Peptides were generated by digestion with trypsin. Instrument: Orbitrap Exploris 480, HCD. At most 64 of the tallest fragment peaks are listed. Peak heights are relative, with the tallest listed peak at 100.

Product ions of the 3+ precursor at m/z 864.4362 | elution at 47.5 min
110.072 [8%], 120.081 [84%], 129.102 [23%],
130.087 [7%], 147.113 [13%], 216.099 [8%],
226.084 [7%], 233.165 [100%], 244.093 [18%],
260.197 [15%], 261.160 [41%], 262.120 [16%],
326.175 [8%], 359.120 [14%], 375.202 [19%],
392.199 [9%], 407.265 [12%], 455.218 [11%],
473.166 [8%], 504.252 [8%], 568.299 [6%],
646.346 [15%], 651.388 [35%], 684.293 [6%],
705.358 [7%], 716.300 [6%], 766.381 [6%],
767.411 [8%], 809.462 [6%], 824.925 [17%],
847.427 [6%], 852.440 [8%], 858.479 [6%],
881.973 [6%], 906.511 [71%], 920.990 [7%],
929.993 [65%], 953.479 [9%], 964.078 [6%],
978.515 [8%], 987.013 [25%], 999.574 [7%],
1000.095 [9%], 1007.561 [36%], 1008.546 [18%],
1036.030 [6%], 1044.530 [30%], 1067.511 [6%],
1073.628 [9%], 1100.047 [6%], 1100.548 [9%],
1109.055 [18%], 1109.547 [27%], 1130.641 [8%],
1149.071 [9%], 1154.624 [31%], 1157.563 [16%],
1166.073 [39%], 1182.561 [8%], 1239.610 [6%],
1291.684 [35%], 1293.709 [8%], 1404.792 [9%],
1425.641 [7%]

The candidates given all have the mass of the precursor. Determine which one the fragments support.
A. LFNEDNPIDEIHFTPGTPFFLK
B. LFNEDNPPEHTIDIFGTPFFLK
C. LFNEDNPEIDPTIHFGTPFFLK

A, sequence LFNEDNPIDEIHFTPGTPFFLK.

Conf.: 99%
Annotation: 110.07 -> immonium H, 120.08 -> immonium F, 129.10 -> y1-H2O, 130.09 -> y1-NH3, 147.11 -> y1, 216.10 -> int NE-CO, 226.08 -> int NE-H2O, 233.17 -> a2, 244.09 -> int NE, 260.20 -> y2, 261.16 -> b2, 262.12 -> int FN, 326.18 -> int PID, 359.12 -> int NED, 375.20 -> b3, 392.20 -> int PFF, 407.27 -> y3, 455.22 -> int PIDE, 473.17 -> int NEDN, 504.25 -> b4, 568.30 -> int PIDEI, 646.35 -> y11^2+, 651.39 -> y5, 705.36 -> int PIDEIH, 716.30 -> b6-NH3, 767.41 -> y13^2+, 809.46 -> y7, 824.93 -> y14^2+, 906.51 -> y8, 920.99 -> y16-H2O^2+, 929.99 -> y16^2+, 978.52 -> y17-NH3^2+, 987.01 -> y17^2+, 1007.56 -> y9, 1036.03 -> y18-NH3^2+, 1044.53 -> y18^2+, 1100.05 -> y19-H2O^2+, 1100.55 -> y19-NH3^2+, 1109.06 -> y19^2+, 1109.55 -> y19^2+ isotope, 1154.62 -> y10, 1157.56 -> b20-H2O^2+, 1166.07 -> y20^2+, 1239.61 -> y21^2+, 1291.68 -> y11